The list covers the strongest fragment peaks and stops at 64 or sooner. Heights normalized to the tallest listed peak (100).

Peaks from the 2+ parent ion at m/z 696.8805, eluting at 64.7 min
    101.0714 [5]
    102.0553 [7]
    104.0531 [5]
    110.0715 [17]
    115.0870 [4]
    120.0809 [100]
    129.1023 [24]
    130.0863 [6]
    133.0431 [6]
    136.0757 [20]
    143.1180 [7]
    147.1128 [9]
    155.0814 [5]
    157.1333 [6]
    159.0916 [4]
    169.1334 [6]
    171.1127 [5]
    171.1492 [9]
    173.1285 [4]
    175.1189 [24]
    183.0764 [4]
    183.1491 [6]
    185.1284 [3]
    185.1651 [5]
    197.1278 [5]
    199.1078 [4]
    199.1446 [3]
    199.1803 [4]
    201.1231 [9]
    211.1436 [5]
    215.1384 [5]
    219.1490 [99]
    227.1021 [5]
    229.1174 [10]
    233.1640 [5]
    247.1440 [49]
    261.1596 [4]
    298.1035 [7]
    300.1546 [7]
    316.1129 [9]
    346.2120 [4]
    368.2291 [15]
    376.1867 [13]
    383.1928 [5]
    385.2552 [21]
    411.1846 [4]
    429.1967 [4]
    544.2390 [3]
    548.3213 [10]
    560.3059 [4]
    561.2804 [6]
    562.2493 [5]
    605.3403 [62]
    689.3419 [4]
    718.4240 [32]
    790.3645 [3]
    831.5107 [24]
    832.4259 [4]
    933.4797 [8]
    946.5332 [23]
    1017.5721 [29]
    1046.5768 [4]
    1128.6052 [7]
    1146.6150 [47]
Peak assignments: 120.0809 -> F immonium, 219.1490 -> a2, 605.3403 -> y5, 247.1440 -> b2, 1146.6150 -> y10, 718.4240 -> y6, 1017.5721 -> y9, 175.1189 -> y1, 831.5107 -> y7, 946.5332 -> y8, 385.2552 -> y3, 136.0757 -> Y immonium, 368.2291 -> y3-NH3, 376.1867 -> b3, 548.3213 -> y4, 229.1174 -> int VE, 201.1231 -> int VE-CO, 316.1129 -> int EAD, 102.0553 -> E immonium, 143.1180 -> int IG-CO, 1128.6052 -> y10-H2O, 298.1035 -> int EAD-H2O, 300.1546 -> int VEA, 183.1491 -> int PL-CO, 171.1127 -> int IG, 211.1436 -> int PL, 562.2493 -> b5, 429.1967 -> int EADL, 544.2390 -> b5-H2O
Leading candidate: FVEADLIGYPLR 0.99
Modifications: none; Calculated monoisotopic mass: 1391.7449 Da; Explained intensity: 77%

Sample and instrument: The sample comes from Moorella thermoacetica ATCC 39073. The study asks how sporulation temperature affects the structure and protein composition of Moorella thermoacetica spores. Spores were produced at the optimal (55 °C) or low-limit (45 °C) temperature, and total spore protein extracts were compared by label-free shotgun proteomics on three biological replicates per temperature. Conditions of this sample: strain: ATCC 39073; material: spores; treatment: sporulation at 55 °C; medium: meat liver agar; extract: total spore protein extract. Digested with trypsin. The spectra come from Exactive Plus, and fragmentation was by HCD.